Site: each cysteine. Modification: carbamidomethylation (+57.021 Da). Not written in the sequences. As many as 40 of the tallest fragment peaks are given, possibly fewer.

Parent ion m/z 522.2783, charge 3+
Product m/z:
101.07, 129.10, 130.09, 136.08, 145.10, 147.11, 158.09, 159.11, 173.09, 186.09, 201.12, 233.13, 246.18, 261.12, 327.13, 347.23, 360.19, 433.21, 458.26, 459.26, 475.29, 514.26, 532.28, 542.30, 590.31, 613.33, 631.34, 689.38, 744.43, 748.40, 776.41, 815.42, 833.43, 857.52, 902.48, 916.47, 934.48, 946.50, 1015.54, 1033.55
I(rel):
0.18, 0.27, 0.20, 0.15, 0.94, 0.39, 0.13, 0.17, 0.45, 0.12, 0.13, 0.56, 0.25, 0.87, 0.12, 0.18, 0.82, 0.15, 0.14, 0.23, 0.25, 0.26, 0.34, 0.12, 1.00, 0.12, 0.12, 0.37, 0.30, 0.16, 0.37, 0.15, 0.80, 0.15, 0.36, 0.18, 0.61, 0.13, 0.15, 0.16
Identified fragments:
y1 147.11
y2 246.18
y3 347.23
y4 475.29
y5 590.31
y6 689.38
y7 776.41
y8 833.43
y9 934.48
y10 1033.55
b2 173.09
b4 433.21
b5 532.28
b6 631.34
y1-H2O 129.10
y1-NH3 130.09
y4-NH3 458.26
y8-H2O 815.42
y9-H2O 916.47
y10-H2O 1015.54
b5-H2O 514.26
b6-H2O 613.33
a2 145.10
VT internal 201.12
PY-CO internal 233.13
PY internal 261.12
PYV internal 360.19
PYVV internal 459.26
imm Q 101.07
imm Y 136.08
Likeliest peptide: TAPYVVTGSVDQTVK
Conf.: high, 99%
Also possible: none
PTMs: none; Molecular formula: C69H113N17O24; Calculated mass: 1563.8144 Da; Mass error: -0.9 ppm; Matched intensity: 86%; Bond coverage: 12 of 14; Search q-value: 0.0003; Source protein: Platelet-activating factor acetylhydrolase IB subunit beta (PAFAH1B1, P43034); Protein positions: 391-405

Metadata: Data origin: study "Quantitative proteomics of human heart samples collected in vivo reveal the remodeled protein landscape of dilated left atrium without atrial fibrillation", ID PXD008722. The sample comes from Homo sapiens. Sample conditions: material: right atrium biopsy; clinical group: mitral valve regurgitation; fraction: 8. The proteins had been digested by trypsin. Instrument: Q Exactive, HCD.